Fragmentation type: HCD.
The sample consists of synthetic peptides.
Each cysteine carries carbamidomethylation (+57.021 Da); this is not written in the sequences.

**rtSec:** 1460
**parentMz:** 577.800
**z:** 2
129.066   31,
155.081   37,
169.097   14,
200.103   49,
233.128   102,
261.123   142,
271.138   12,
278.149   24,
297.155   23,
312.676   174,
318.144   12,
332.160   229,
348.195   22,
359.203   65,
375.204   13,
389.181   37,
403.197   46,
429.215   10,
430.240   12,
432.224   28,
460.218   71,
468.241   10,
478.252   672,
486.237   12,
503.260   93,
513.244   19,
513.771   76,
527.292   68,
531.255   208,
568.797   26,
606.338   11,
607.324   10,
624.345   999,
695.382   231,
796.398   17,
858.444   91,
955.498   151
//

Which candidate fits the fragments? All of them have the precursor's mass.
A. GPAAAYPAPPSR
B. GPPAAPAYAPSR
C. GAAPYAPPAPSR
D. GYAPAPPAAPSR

C fits best. Matches among the b and y ions: 9 for A, 4 for B, 17 for C and 7 for D.

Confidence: confident, 99%
Peak labels: 359.203 y3 | 430.240 y4 | 527.292 y5 | 624.345 y6 | 312.676 y6^2 | 695.382 y7 | 348.195 y7^2 | 858.444 y8 | 955.498 y9 | 478.252 y9^2 | 513.771 y10^2 | 129.066 b2 | 200.103 b3 | 297.155 b4 | 460.218 b5 | 531.255 b6 | 796.398 b9 | 606.338 y6-18 | 607.324 y6-17 | 513.244 b6-18 | 432.224 a5 | 503.260 a6 | 568.797 p-18^2 | 169.097 internal AP | 233.128 internal PY-28 | 261.123 internal PY | 332.160 internal APY | 403.197 internal AAPY | 429.215 internal PYAP